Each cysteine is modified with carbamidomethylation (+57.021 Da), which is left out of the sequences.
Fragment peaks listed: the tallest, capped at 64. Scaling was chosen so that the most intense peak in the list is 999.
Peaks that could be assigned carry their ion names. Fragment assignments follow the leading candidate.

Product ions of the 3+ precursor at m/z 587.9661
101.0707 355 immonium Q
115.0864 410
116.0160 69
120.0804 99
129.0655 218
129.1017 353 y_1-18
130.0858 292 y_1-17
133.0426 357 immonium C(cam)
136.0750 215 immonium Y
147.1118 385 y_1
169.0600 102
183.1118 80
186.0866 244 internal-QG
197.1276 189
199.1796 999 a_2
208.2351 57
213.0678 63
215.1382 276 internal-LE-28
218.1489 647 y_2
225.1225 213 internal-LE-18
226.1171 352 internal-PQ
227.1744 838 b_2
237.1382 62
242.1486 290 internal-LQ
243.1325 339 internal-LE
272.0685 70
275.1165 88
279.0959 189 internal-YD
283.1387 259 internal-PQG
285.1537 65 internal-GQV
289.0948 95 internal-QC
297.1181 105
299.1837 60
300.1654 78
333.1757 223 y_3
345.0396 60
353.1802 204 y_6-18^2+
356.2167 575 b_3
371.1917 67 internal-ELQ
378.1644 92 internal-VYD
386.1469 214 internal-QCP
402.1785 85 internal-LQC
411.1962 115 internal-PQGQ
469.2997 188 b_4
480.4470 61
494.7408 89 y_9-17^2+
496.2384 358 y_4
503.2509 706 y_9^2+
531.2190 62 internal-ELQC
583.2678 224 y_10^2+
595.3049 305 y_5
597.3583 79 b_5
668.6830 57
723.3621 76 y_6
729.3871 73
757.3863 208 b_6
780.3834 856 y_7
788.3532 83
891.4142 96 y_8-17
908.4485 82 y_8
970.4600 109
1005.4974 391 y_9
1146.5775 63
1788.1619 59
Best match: LLELQCPQGQVYDAK
Certainty: 99%
Molecular formula: C77H124N20O25S
Calculated monoisotopic mass: 1760.8767 Da
Matched intensity: 84%
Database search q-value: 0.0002
Protein: Chitin-binding type-2 domain-containing protein (Bm14333, A0A4E9EXR6)
Taxon: Brugia malayi
Neutral mass: 1760.876 Da

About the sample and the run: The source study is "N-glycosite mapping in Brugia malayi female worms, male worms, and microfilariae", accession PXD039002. The sample was obtained from Brugia malayi. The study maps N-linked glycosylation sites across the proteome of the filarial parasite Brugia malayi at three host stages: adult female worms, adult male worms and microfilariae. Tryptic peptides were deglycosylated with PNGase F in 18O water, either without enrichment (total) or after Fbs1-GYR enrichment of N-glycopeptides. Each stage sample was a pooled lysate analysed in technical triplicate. Conditions of this sample: material: whole worms; time: adult female; treatment: PNGase F deglycosylation in 18O water; extract: total tryptic peptides (no enrichment). The proteins underwent trypsin digestion. Instrument used: Q Exactive. Fragmentation used: HCD.